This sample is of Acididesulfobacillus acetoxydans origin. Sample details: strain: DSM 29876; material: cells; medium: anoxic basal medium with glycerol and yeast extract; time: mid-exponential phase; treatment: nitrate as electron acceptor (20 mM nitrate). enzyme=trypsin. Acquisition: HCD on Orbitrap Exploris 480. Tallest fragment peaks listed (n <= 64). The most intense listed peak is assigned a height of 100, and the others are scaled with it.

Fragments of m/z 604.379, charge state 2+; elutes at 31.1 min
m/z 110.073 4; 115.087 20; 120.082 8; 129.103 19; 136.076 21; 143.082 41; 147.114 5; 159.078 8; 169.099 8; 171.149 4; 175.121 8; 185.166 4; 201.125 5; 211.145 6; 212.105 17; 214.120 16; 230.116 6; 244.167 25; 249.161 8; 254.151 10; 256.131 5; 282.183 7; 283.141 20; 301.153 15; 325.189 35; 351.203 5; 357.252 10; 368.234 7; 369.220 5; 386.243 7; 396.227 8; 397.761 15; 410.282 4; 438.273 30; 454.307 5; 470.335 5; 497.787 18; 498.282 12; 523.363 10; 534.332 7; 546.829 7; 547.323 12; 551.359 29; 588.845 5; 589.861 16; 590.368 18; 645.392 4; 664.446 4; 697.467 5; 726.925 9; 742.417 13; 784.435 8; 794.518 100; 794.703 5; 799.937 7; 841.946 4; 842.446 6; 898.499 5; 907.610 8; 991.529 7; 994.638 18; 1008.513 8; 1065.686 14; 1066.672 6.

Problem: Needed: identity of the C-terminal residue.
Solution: Lysine [K].

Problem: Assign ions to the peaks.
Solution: 115.09: a2 | 129.10: y1-H2O | 143.08: b2 | 147.11: y1 | 159.08: AS internal | 201.13: SL internal | 211.15: LP internal | 212.11: PN internal | 214.12: b3 | 230.12: AAS internal | 244.17: y2 | 283.14: b4-H2O | 301.15: b4 | 325.19: LPN internal | 357.25: y3 | 396.23: b5-H2O | 397.76: y7 2+ | 438.27: LPNL internal | 454.31: y8 2+ | 470.34: y4 | 551.36: PNLLL internal | 697.47: y6 | 794.52: y7 | 907.61: y8 | 994.64: y9 | 1065.69: y10

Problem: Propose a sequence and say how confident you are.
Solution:
#1 AAASLPNLLLPK 0.99

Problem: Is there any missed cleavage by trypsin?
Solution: It has none.

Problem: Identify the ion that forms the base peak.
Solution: The identity of the m/z 794.518 peak is y7: the last 7 residues (PNLLLPK), charge 1+.

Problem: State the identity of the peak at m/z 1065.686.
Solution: m/z 1065.686 is identified as y10, representing the last 10 residues (ASLPNLLLPK), charge 1+.